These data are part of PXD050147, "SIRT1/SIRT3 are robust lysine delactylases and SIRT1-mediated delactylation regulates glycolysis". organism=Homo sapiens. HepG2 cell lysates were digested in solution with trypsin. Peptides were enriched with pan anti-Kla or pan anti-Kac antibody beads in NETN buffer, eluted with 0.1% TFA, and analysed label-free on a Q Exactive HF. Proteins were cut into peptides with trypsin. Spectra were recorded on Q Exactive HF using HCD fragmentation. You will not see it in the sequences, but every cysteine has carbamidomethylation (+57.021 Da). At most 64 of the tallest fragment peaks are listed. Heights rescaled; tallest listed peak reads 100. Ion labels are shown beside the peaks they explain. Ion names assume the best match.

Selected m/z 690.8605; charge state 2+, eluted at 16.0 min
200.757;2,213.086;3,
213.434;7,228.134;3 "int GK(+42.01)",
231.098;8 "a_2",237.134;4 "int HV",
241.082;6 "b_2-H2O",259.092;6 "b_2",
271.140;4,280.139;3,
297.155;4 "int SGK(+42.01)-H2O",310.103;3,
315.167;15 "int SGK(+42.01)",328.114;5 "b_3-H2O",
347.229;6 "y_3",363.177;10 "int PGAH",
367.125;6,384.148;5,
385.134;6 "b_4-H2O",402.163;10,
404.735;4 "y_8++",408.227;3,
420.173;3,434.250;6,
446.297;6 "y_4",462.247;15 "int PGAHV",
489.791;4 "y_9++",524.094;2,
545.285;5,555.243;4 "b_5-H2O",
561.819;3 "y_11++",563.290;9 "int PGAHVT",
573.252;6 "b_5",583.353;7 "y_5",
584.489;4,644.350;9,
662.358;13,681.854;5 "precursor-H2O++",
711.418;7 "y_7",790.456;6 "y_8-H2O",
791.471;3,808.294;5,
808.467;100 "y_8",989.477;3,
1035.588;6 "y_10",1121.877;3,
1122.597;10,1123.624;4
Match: EESGK(+42.01)PGAHVTVK 99%
Mods: acetylation on K5 | Error: +1.4 ppm | Backbone bonds with an ion: 8 of 12 | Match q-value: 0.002 | From protein: Heterogeneous nuclear ribonucleoproteins A2/B1 (HNRNPA2B1, P22626) | Residues: 100-112 | Taxon: Homo sapiens | Order taken from the database: G7-A8, T11-K13